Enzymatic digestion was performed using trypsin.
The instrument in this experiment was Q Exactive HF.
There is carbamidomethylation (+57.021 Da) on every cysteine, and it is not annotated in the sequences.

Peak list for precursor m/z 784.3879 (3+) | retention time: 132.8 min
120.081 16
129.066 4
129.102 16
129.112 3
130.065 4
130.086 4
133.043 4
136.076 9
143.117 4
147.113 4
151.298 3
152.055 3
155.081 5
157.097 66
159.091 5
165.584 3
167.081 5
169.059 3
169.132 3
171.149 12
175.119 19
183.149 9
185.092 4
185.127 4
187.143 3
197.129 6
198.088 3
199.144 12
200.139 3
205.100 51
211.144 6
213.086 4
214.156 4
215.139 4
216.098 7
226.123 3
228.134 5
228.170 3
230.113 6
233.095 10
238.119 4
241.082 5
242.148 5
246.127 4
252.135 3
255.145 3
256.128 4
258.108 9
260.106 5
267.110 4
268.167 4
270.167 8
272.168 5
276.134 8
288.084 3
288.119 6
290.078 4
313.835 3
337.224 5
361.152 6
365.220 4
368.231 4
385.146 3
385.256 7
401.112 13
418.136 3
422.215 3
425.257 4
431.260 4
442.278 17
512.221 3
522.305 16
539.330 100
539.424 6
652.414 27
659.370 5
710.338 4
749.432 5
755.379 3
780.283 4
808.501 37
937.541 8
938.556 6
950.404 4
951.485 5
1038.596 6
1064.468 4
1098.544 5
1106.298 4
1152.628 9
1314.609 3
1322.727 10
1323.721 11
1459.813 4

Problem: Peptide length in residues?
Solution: Peptide length = 21 residues.

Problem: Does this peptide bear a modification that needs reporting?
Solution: No reportable modification.

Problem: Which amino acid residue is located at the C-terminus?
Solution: Arginine (R).

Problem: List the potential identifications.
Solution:
1) TMQECIEHGLNTEGVLPGPLR	confident

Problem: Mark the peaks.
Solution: 539.330 [y5+]; 157.097 [internal GV]; 205.100 [a2+]; 808.501 [y8+]; 652.414 [y6+]; 175.119 [y1+]; 442.278 [y4+]; 522.305 [y5-NH3+]; 129.102 [internal GV-CO]; 1323.721 [y13+ isotope]; 233.095 [b2+]; 1322.727 [y13+]; 258.108 [internal QE]; 1152.628 [y11+]; 183.149 [internal LP-CO]; 937.541 [y9+]; 270.167 [y5++]; 385.256 [y3+]; 216.098 [internal NT]; 361.152 [b3+]; 230.113 [internal QE-CO]; 211.144 [internal LP]; 1038.596 [y10+]; 288.119 [internal TEG]; 228.134 [internal LN]; 260.106 [internal MQ]; 155.081 [internal PG]; 290.078 [internal EC]; 267.110 [internal EH]; 133.043 [C(cam) immonium]; 1459.813 [y14+]; 368.231 [y3-NH3+]; 425.257 [y4-NH3+]; 268.167 [internal LPG]; 365.220 [internal LPGP]; 252.135 [internal PGP]; 198.088 [internal NT-H2O]; 422.215 [internal HGLN]; 129.112 [R immonium]; 418.136 [internal QEC]; 200.139 [internal LN-CO]

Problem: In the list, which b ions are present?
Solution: b2 and b3.

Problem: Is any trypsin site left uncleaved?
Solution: None.

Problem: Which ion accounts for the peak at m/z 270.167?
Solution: That's y5++ at m/z 270.167, in other words the last 5 residues (PGPLR), charge 2+.

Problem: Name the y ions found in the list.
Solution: y1, y3, y4, y5, y6, y8, y9, y10, y11, y13 and y14.